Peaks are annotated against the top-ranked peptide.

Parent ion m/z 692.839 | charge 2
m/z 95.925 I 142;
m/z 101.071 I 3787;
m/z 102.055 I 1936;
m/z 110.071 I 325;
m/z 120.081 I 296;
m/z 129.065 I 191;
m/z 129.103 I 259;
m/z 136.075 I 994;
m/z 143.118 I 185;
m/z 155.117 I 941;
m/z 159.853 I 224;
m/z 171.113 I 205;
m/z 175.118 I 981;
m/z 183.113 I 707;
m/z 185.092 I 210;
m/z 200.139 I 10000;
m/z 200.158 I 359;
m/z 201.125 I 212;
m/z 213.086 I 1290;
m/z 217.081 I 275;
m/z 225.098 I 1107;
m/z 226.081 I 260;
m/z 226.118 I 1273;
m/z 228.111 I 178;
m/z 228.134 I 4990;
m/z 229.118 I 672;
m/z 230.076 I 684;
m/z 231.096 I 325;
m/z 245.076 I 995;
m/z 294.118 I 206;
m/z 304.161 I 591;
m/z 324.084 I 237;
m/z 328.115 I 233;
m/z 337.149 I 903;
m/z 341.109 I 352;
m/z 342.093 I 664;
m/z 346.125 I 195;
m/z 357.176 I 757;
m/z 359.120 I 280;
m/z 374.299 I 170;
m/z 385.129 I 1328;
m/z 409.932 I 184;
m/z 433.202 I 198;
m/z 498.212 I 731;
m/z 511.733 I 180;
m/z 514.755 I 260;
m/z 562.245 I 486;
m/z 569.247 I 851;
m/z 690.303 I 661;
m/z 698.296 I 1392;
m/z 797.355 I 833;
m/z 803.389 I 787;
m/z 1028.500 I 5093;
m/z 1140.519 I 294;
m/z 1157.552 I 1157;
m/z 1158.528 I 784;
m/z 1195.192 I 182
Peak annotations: a2 200.139, y8 1028.500, b2 228.134, a1 101.071, immonium E 102.055, int PQ 226.118, y1 175.118, y6 803.389, b3 357.176, int VE 229.118, y5 690.303, y2 304.161, y4 562.245, y9-NH3 1140.519, y8++ 514.755, int VE-CO 201.125, y3 433.202, b1 129.065
Peptide: (cam)-AVEPQLQEEER
Probability: 80%
Observed mass: 1383.663 Da

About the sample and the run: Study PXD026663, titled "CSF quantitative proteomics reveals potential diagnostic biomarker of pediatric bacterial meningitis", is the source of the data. Species of origin: Homo sapiens. Sample details: material: cerebrospinal fluid. Protease for the digest: trypsin. Mass spectrometer used: Q Exactive. Note that fragments of known charge are reported as if singly charged.